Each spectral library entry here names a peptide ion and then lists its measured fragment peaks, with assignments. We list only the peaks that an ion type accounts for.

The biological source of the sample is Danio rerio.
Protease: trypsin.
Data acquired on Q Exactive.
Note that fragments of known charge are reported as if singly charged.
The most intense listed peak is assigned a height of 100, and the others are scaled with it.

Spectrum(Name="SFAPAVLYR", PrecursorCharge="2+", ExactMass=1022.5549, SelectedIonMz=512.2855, moz=[120.081, 136.076, 141.102, 143.118, 158.092, 169.097, 171.112, 175.120, 207.113, 235.107, 268.165, 306.144, 338.180, 451.267, 550.336, 621.372, 718.424, 789.462], h=[43.1, 27.0, 19.4, 3.5, 4.2, 17.2, 3.7, 19.9, 70.0, 44.4, 9.2, 5.1, 3.4, 8.6, 15.9, 24.5, 100.0, 26.4], label=["immonium F", "immonium Y", "int. AP-CO", "int. AV-CO", "y1-NH3", "int. AP", "int. AV", "y1", "a2", "b2", "int. PAV", "b3", "y2", "y3", "y4", "y5", "y6", "y7"])
Confidence: 99%

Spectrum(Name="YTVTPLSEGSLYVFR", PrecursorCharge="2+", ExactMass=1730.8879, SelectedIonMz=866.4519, moz=[120.081, 136.076, 171.113, 173.128, 175.119, 183.113, 183.149, 199.107, 201.123, 211.144, 237.123, 247.107, 265.118, 284.159, 298.176, 302.172, 312.192, 322.186, 346.176, 364.188, 421.255, 427.217, 447.224, 465.235, 584.314, 697.398, 784.430, 841.454, 970.496, 1039.522, 1057.529, 1170.619, 1249.654, 1250.631, 1267.665, 1368.713, 1467.772], h=[1.8, 12.4, 2.0, 5.2, 4.1, 1.1, 7.9, 1.6, 10.3, 5.0, 10.6, 17.8, 14.6, 3.8, 2.0, 3.6, 1.1, 2.5, 16.7, 2.6, 2.6, 1.3, 3.3, 7.6, 3.0, 1.6, 1.5, 12.2, 7.2, 1.0, 23.4, 7.8, 2.3, 1.7, 100.0, 18.6, 2.4], label=["immonium F", "immonium Y", "int. TP-CO", "int. TV-CO", "y1", "int. TV-H2O", "int. PL-CO", "int. TP", "int. TV", "int. PL", "a2", "b2-H2O", "b2", "int. TVT-H2O", "int. VTP", "int. TVT", "int. TPL", "y2", "b3-H2O", "b3", "y3", "int. PLSE", "b4-H2O", "b4", "y4", "y5", "y6", "y7", "y8", "y9-H2O", "y9", "y10", "y11-H2O", "y11-NH3", "y11", "y12", "y13"])
Confidence: 99%

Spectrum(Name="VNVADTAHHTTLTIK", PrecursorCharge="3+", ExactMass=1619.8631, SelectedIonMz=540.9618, moz=[110.072, 129.102, 130.086, 147.113, 186.123, 197.092, 214.118, 260.197, 475.775, 704.387, 813.480, 1122.621, 1237.654, 1290.677, 1308.689, 1504.766, 1521.800], h=[52.1, 46.8, 35.6, 71.8, 38.3, 21.8, 100.0, 15.7, 16.7, 25.1, 19.1, 17.2, 28.8, 14.7, 72.0, 14.3, 34.4], label=["immonium H", "y1-H2O", "y1-NH3", "y1", "a2", "b2-NH3", "b2", "y2", "y8 2+", "y13 2+", "y7", "y10", "y11", "y12-H2O", "y12", "y14-NH3", "y14"])
Confidence: 99%